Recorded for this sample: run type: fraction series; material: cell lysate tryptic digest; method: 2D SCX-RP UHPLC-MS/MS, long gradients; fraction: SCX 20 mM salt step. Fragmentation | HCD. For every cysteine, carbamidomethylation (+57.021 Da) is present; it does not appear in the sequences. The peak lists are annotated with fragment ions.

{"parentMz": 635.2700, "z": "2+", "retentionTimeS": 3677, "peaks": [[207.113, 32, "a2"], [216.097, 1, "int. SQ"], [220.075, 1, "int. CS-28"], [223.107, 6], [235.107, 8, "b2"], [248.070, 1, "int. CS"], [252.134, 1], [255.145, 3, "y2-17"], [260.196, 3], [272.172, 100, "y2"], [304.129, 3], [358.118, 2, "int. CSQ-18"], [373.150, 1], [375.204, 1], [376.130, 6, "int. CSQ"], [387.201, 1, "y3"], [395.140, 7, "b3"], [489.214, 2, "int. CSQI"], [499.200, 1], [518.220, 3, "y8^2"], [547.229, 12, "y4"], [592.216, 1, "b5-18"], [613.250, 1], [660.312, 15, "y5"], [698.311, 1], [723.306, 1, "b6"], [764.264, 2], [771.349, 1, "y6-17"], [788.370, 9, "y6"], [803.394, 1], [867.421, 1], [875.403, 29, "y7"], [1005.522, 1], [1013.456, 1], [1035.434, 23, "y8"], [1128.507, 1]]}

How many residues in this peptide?
10 residues.

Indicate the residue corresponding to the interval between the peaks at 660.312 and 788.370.
A residue mass of 128.059, that of glutamine (Q), matches the observed gap of 128.058.

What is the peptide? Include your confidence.
SFCSQICDPR
Estimated probability: 0.99

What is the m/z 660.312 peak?
m/z 660.312 is y5: the last 5 residues (ICDPR), charge 1+.

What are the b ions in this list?
b2, b3 and b6.